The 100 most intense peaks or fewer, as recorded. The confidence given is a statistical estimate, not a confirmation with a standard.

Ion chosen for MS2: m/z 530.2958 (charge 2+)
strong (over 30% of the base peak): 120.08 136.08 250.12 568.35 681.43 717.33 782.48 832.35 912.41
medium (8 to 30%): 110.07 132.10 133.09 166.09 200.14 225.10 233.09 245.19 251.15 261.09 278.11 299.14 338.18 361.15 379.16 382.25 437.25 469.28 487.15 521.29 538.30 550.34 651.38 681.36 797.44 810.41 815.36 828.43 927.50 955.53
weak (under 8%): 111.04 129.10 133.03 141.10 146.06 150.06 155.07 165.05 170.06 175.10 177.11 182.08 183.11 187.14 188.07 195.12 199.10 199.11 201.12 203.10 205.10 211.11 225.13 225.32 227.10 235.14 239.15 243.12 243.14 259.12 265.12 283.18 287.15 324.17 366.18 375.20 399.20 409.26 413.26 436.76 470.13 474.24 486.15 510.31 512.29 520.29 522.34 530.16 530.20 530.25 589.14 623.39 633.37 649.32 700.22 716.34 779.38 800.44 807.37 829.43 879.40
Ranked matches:
  NYTLVSHLI | very strong, 99%
Modified residues: none; Theoretical neutral mass: 1058.5760 Da; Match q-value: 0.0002; Measured neutral mass: 1058.577 Da
Marked peaks: y1 132.10, y2 245.19, y3 382.25, y4 469.28, y4 2+ 235.14, y5 568.35, y6 681.43, y7 782.48, b2 278.11, b3 379.16, y5-H2O 550.34, b2-NH3 261.09, b3-H2O 361.15, b4-H2O 474.24, b7-H2O 2+ 399.20, a2 250.12, prec-H2O 2+ 521.29, internal SH 225.10, internal HL 251.15, internal YT 265.12, internal VSH 324.17, internal SHL 338.18, internal LVSH 437.25, immonium H 110.07, immonium Y 136.08

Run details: Source organism: Homo sapiens. Sample conditions: material: primary tumor tissue (large intestine); clinical group: colorectal adenocarcinoma; extract: HLA class I peptides (W6/32 immunoprecipitation). Peptides analyzed as is, no protease digest. Spectrometer: Orbitrap Ascend.